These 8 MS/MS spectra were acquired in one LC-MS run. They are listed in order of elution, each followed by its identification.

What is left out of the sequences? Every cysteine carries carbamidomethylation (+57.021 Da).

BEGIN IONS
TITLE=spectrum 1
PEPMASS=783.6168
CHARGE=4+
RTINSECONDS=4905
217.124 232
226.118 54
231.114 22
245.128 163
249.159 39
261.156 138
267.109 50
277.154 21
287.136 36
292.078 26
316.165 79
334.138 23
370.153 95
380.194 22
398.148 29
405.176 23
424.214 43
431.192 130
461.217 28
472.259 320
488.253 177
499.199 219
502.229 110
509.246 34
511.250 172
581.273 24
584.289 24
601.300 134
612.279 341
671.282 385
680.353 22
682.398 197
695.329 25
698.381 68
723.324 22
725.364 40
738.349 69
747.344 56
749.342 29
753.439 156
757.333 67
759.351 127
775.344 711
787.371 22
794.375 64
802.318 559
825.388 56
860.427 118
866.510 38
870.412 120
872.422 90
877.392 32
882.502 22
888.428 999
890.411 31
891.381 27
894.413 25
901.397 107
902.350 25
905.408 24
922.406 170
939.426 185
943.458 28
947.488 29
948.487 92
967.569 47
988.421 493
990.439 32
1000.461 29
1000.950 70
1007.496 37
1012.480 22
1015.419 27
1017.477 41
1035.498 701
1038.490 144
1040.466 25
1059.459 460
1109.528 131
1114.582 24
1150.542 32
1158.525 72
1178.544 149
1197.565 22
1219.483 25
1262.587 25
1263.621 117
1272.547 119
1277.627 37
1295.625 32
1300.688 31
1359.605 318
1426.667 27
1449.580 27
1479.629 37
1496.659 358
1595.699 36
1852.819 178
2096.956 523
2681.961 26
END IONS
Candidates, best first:
1) TMHELYLFPFADAVHSNVASVMCSYNK: very strong
Matched peaks: 231.114 (int VM), 245.128 (int FP), 249.159 (int LY-28), 261.156 (y(2)), 267.109 (int HE), 277.154 (int LY), 292.078 (int MC), 316.165 (int PFA), 334.138 (int FAD), 370.153 (b(3)), 380.194 (int HEL), 398.148 (int MHE), 405.176 (int FADA), 424.214 (y(3)), 431.192 (int PFAD), 499.199 (b(4)), 502.229 (int PFADA), 509.246 (b(8)-18^2+), 511.250 (y(4)), 584.289 (a(5)), 601.300 (int PFADAV), 612.279 (b(5)), 671.282 (y(5)), 747.344 (a(6)), 757.333 (b(6)-18), 775.344 (b(6)), 802.318 (y(6)), 860.427 (a(7)), 870.412 (b(7)-18), 888.428 (b(7)), 901.397 (y(7)), 988.421 (y(8)), 1000.461 (y(18)^2+), 1007.496 (a(8)), 1017.477 (b(8)-18), 1035.498 (b(8)), 1040.466 (y(19)-17^2+), 1059.459 (y(9)), 1158.525 (y(10)), 1359.605 (y(12)), 1479.629 (y(13)-17), 1496.659 (y(13)), 1852.819 (y(17)), 2096.956 (y(19))

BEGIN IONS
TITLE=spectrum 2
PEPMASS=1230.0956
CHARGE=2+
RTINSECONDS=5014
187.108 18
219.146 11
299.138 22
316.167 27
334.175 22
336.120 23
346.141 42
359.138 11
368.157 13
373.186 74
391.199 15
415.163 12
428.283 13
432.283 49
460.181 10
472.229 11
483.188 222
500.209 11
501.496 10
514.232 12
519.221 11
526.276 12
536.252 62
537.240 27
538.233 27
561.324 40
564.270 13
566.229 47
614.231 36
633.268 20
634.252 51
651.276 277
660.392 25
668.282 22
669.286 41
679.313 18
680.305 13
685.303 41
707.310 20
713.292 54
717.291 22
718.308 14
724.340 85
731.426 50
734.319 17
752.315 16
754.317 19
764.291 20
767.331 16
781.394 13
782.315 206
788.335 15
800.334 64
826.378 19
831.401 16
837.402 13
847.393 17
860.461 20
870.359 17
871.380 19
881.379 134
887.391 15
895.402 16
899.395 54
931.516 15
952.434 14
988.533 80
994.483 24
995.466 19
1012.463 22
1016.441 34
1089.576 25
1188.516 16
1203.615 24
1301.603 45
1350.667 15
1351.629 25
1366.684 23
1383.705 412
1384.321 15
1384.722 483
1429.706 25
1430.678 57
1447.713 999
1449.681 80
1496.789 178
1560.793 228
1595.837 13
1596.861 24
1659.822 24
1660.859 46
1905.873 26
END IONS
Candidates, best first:
1) SVFGYDMVLPM[+15.9949]NTGAEAVETAIK: very strong
Matched peaks: 187.108 (b(2)), 316.167 (b(3)-18), 334.175 (b(3)), 336.120 (int GYD), 346.141 (int DMV), 359.138 (int PM[+15.9949]N), 368.157 (int FGY), 373.186 (b(4)-18), 391.199 (b(4)), 432.283 (y(4)), 483.188 (int FGYD), 536.252 (b(5)-18), 561.324 (y(5)), 651.276 (b(6)-18), 660.392 (y(6)), 669.286 (b(6)), 731.426 (y(7)), 782.315 (b(7)-18), 800.334 (b(7)), 860.461 (y(8)), 881.379 (b(8)-18), 899.395 (b(8)), 931.516 (y(9)), 988.533 (y(10)), 994.483 (b(9)-18), 1012.463 (b(9)), 1089.576 (y(11)), 1203.615 (y(12)), 1350.667 (y(13)), 1383.705 (y(14)-64), 1429.706 (y(14)-18), 1430.678 (y(14)-17), 1447.713 (y(14)), 1496.789 (y(15)-64), 1560.793 (y(15))

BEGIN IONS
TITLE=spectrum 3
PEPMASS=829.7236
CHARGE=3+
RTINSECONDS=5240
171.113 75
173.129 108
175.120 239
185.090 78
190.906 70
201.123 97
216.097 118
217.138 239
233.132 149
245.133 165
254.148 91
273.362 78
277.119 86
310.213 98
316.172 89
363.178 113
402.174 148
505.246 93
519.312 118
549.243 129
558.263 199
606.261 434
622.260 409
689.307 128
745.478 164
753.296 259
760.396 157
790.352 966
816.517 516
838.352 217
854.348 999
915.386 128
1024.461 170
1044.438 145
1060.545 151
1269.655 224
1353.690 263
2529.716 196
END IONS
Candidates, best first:
1) MLAWQFNTIGVSDGITM[+15.9949]GGEGMR: strong
Matched peaks: 171.113 (int IG), 175.120 (y(1)), 216.097 (int NT), 217.138 (a(2)), 245.133 (b(2)), 316.172 (b(3)), 363.178 (y(3)), 549.243 (y(5)), 606.261 (y(6)), 689.307 (y(7)-64), 753.296 (y(7)), 790.352 (y(16)-17^2+), 854.348 (y(8)), 1024.461 (y(10))

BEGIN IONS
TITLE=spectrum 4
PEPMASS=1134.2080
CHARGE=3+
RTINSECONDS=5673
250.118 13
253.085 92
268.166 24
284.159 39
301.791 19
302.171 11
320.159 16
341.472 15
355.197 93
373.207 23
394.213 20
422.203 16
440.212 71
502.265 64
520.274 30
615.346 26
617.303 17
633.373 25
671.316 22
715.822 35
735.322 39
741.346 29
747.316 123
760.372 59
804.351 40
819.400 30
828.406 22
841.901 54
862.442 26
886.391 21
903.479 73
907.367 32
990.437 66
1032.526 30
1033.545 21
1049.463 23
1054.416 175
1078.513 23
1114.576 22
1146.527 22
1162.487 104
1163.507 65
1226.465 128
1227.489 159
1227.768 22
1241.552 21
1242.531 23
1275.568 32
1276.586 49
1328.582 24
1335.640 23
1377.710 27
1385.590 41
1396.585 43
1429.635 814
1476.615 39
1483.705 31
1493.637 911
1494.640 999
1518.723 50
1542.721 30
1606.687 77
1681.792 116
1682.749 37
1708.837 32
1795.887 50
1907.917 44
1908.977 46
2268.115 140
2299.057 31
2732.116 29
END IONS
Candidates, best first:
1) TVTAFIDQGLDDKNYIIPGLGDFGDRYYSM[+15.9949]: strong
Matched peaks: 253.085 (y(2)), 268.166 (int IPG), 284.159 (b(3)-18), 302.171 (b(3)), 320.159 (int TAF), 355.197 (b(4)-18), 373.207 (b(4)), 440.212 (int PGLGD), 502.265 (b(5)-18), 520.274 (b(5)), 615.346 (b(6)-18), 633.373 (b(6)), 671.316 (y(5)-64), 735.322 (y(5)), 747.316 (y(13)^2+), 907.367 (y(7)), 990.437 (y(17)-17^2+), 1054.416 (y(8)), 1226.465 (y(10)), 1276.586 (b(12)), 1396.585 (y(12)), 1429.635 (y(13)-64), 1476.615 (y(13)-17), 1493.637 (y(13)), 1494.640 (y(13) 13C), 1518.723 (b(14)), 1542.721 (y(14)-64), 1681.792 (b(15))

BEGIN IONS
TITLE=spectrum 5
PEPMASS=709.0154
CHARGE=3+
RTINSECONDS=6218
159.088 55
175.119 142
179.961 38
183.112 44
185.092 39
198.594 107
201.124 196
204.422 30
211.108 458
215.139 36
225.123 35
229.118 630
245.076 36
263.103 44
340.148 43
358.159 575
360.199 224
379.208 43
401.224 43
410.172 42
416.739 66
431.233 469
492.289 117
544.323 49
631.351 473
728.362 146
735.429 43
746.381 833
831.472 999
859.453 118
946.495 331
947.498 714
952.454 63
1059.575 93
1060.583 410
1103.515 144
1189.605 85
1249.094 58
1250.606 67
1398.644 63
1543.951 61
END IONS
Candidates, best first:
1) EVAPSMIFFDEIDSIAGQR: very strong
Matched peaks: 175.119 (y(1)), 185.092 (int PS), 201.124 (a(2)), 211.108 (b(2)-18), 229.118 (b(2)), 245.076 (int DE), 263.103 (int FD), 340.148 (int DEI-18), 358.159 (int DEI), 360.199 (y(3)), 410.172 (int FFD), 431.233 (y(4)), 544.323 (y(5)), 631.351 (y(6)), 728.362 (b(7)), 746.381 (y(7)), 859.453 (y(8)), 1103.515 (y(10)), 1250.606 (y(11))

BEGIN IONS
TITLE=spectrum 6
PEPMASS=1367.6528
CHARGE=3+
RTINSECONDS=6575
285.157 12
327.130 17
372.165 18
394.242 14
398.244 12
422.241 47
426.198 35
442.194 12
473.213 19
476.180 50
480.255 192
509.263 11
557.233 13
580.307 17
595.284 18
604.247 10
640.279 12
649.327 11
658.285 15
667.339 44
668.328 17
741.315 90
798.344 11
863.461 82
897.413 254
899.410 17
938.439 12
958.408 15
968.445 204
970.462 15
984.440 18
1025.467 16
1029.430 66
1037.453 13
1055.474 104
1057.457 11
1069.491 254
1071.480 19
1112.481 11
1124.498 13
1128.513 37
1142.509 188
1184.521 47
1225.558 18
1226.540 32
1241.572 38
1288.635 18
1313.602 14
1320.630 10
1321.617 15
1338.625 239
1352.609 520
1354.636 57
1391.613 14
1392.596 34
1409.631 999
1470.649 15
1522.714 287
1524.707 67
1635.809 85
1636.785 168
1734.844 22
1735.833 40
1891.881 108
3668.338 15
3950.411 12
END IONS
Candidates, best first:
1) MQTDPPAGVSASPVPDNVMTWNAVIIGPADTPFEDGTFR: strong
Matched peaks: 285.157 (int NAV), 327.130 (int PDN), 372.165 (int WNA), 422.241 (int PPAGV), 426.198 (int VPDN), 442.194 (int QTDP), 473.213 (int TWNA), 476.180 (b(4)), 480.255 (y(4)), 595.284 (y(5)), 658.285 (int PDNVMT), 741.315 (b(7)), 798.344 (b(8)), 897.413 (b(9)), 968.445 (y(8)), 984.440 (b(10)), 1055.474 (b(11)), 1069.491 (y(9)), 1124.498 (b(12)-18), 1142.509 (b(12)), 1184.521 (y(10)), 1320.630 (b(14)-18), 1321.617 (b(14)-17), 1338.625 (b(14)), 1352.609 (y(12)), 1391.613 (y(13)-18), 1392.596 (y(13)-17), 1409.631 (y(13)), 1522.714 (y(14)), 1635.809 (y(15)), 1734.844 (y(16)), 1735.833 (y(16) 13C)

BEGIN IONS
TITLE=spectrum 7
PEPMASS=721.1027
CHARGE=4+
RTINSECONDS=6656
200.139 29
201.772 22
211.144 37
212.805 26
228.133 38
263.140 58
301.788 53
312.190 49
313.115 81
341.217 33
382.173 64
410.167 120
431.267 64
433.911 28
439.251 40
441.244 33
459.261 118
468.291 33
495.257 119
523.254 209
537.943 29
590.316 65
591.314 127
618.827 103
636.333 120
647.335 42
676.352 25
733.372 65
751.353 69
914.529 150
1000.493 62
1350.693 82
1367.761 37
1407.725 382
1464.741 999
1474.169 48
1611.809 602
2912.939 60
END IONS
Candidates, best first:
1) [-17.0265]-QSNPLLDMMGSLFGGGGGGGGAGAAGGRPPVR: strong
Matched peaks: 211.144 (int PL), 313.115 (b(3)), 341.217 (y(6)^2+), 382.173 (a(4)), 410.167 (b(4)), 439.251 (int PLLD), 468.291 (y(4)), 495.257 (a(5)), 523.254 (b(5)), 537.943 (y(20)^3+), 590.316 (y(14)^2+), 618.827 (y(15)^2+), 636.333 (b(6)), 647.335 (y(16)^2+), 751.353 (b(7)), 1000.493 (y(24)^2+), 1350.693 (y(17)), 1407.725 (y(18)), 1464.741 (y(19)), 1611.809 (y(20))

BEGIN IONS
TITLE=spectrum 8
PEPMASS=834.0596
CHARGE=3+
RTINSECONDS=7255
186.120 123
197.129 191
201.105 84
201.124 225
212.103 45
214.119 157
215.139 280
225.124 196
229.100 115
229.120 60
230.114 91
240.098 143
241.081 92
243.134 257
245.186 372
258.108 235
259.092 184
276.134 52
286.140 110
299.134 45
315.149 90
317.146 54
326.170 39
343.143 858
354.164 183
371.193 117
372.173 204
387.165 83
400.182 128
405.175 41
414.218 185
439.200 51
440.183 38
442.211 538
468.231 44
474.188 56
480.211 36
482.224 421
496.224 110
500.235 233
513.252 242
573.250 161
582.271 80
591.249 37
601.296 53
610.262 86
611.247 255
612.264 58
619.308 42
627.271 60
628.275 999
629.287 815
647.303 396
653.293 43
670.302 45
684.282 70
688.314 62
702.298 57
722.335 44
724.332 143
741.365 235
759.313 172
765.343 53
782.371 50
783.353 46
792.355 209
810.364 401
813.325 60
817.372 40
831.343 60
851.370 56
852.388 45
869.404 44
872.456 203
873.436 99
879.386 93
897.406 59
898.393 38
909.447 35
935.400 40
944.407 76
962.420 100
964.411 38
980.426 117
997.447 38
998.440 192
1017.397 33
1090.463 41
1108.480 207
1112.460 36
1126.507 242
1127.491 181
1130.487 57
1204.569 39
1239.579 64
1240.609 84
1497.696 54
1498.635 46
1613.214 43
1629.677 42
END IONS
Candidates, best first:
1) EIEQFYSTQIEEMPMNVADLI: very strong
Matched peaks: 215.139 (a(2)), 225.124 (b(2)-18), 243.134 (b(2)), 245.186 (y(2)), 286.140 (int VAD), 299.134 (int STQ-18), 317.146 (int STQ), 343.143 (int PMN), 354.164 (b(3)-18), 371.193 (int IEQ), 372.173 (b(3)), 387.165 (int EQF-18), 400.182 (int NVAD), 405.175 (int EQF), 439.200 (int QFY), 442.211 (int PMNV), 474.188 (int MPMN), 480.211 (int YSTQ), 482.224 (b(4)-18), 500.235 (b(4)), 513.252 (int PMNVA), 619.308 (a(5)), 628.275 (int PMNVAD), 629.287 (b(5)-18), 647.303 (b(5)), 782.371 (a(6)), 792.355 (b(6)-18), 810.364 (b(6)), 869.404 (a(7)), 872.456 (y(8)), 879.386 (b(7)-18), 897.406 (b(7)), 980.426 (b(8)-18), 998.440 (b(8)), 1108.480 (b(9)-18), 1126.507 (b(9)), 1239.579 (b(10)), 1497.696 (b(12))

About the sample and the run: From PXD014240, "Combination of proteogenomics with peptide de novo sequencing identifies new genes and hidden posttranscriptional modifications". The sample was prepared from Sordaria macrospora. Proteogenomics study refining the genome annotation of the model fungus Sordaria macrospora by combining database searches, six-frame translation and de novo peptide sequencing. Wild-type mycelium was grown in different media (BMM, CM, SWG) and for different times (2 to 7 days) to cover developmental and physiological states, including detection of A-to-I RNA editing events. Sample conditions: strain: R19027 (wild type); genotype: wild type; genome: PRJNA391581; material: mycelium; time: 7 days; medium: BMM liquid medium; method: trypsin digestion, pH 8. Protease used: trypsin.